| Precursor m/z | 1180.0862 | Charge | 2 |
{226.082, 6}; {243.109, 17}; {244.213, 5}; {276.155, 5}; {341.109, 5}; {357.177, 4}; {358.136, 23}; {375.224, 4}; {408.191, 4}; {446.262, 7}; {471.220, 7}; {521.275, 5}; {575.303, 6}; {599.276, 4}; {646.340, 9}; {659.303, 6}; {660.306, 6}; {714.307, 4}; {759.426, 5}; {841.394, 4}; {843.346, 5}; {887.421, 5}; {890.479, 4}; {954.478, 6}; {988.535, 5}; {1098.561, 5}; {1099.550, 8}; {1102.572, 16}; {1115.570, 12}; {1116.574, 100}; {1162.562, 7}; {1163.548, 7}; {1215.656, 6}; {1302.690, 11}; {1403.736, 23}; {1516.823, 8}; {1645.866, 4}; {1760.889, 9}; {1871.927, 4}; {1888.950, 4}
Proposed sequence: NQDLQDEITSINTQLAEAVEK [high, 99%]
PTMs: none | Formula: C98H163N27O40 | Precursor mass error: +1.2 ppm | Share of listed intensity explained: 52% | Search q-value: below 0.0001 | Source protein: Myosin heavy chain (EHI_140720, C4M3P4) | Location: 864-884 | Protein's organism: Entamoeba histolytica | Precursor neutral mass: 2358.158 Da
Peak identities: 276.155 is y2 +EK, 375.224 is y3 +V, 446.262 is y4 +A, 575.303 is y5 +E, 646.340 is y6 +A, 759.426 is y7 +L, 988.535 is y9 +TQ, 1102.572 is y10 +N, 1215.656 is y11 +I, 1302.690 is y12 +S, 1403.736 is y13 +T, 1516.823 is y14 +I, 1645.866 is y15 +E, 1760.889 is y16 +D, 1888.950 is y17 +Q, 243.109 is b2 +NQ, 358.136 is b3 +D, 471.220 is b4 +L, 599.276 is b5 +Q, 714.307 is b6 +D, 843.346 is b7 +E, 1871.927 is y17-NH3, 226.082 is b2-NH3, 341.109 is b3-NH3, 357.177 is int QDL

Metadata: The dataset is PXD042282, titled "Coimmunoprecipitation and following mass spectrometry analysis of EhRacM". The material is from Entamoeba histolytica HM-1:IMSS. The sample: strain: HM-1:IMSS; material: trophozoites; genotype: empty vector (pEhEx-HA mock); treatment: DSP crosslinking; medium: BIS medium; extract: anti-HA co-immunoprecipitation eluate. Protein digestion was performed with trypsin. Acquisition was done on Orbitrap Fusion Lumos.